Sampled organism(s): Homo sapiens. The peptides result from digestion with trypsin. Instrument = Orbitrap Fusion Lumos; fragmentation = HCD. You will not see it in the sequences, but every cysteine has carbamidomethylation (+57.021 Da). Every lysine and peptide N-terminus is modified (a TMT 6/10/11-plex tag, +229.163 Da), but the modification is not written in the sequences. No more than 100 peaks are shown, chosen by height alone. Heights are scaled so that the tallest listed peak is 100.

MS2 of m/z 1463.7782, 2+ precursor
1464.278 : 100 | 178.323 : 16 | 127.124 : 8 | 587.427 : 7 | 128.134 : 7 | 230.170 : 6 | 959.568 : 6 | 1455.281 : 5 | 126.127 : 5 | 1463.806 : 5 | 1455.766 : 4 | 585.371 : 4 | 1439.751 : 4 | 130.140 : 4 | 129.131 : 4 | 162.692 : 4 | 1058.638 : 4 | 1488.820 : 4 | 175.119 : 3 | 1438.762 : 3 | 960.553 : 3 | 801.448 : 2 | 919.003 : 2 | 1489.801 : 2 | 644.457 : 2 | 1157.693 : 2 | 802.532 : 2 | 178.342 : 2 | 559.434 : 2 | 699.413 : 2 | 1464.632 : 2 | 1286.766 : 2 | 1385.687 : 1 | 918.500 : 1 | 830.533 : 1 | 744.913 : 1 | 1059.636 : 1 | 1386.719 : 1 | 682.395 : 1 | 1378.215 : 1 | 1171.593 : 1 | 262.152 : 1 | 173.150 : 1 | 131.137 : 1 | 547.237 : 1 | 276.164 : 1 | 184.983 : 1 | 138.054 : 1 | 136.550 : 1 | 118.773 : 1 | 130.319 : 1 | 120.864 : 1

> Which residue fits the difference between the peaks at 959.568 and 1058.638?
The interval measures 99.070 and matches valine (V), residue mass 99.068.

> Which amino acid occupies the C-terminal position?
Arginine [R].

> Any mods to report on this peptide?
Negative.

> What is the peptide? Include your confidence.
KGWEVVESDLYAMNFNPIISR
Estimated probability: 0.99
Alternative assignments: none close

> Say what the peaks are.
126.13: tag reporter, 127.12: tag reporter, 128.13: tag reporter, 129.13: tag reporter, 130.14: tag reporter, 131.14: tag reporter, 175.12: y1, 230.17: whole tag, 262.15: y2, 559.43: a1, 585.37: y5, 587.43: b1, 644.46: b2, 682.40: y6-NH3, 699.41: y6, 801.45: b10^2, 802.53: a3, 830.53: b3, 918.50: b12^2, 919.00: b12^2 13C, 959.57: b4, 1058.64: b5, 1059.64: b5 13C, 1157.69: b6, 1171.59: b16^2, 1286.77: b7, 1438.76: y12, 1455.28: precursor-NH3^2, 1488.82: b9